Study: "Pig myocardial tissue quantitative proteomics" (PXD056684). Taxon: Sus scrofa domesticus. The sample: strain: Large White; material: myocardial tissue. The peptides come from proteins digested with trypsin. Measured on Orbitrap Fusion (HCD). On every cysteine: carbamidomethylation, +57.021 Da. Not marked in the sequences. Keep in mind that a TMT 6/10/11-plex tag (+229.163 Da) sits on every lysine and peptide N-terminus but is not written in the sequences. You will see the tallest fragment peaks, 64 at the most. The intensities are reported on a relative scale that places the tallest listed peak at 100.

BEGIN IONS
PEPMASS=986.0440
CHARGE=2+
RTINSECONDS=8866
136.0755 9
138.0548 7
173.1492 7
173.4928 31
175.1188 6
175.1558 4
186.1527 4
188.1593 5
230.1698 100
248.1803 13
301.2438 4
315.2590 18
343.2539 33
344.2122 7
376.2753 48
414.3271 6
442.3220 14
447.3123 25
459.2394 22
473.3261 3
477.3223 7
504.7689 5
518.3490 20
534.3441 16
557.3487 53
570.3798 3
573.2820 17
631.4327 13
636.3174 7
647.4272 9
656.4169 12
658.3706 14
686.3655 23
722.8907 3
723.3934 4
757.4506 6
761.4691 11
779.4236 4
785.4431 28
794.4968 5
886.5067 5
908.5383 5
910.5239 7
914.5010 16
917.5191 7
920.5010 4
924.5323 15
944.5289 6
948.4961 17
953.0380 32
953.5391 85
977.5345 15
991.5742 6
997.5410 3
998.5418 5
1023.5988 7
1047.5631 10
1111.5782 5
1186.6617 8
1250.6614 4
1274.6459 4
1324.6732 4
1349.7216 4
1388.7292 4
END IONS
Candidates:
* NDNLVYVYNLGTK [fairly high, 90%]
PTMs: only the fixed ones
Molecular formula: C84[13C]8H145N19[15N]2O26
Calculated mass: 1970.0879 Da
Intensity explained: 40%
Bond coverage: 12 of 12
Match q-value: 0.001
Observed mass: 1970.073 Da
Annotated peaks: intact tag 230.1698, y1 376.2753, b4 686.3655, b2 459.2394, b6 948.4961, b3 573.2820, y3 534.3441, p-NH3^2+ 977.5345, y6 924.5323, a4 658.3706, y5 761.4691, b7 1047.5631, Imm-Y 136.0755, y4 647.4272, y8 1186.6617, y2 477.3223, b1 344.2122, y7 1023.5988, b9 1324.6732, a6 920.5010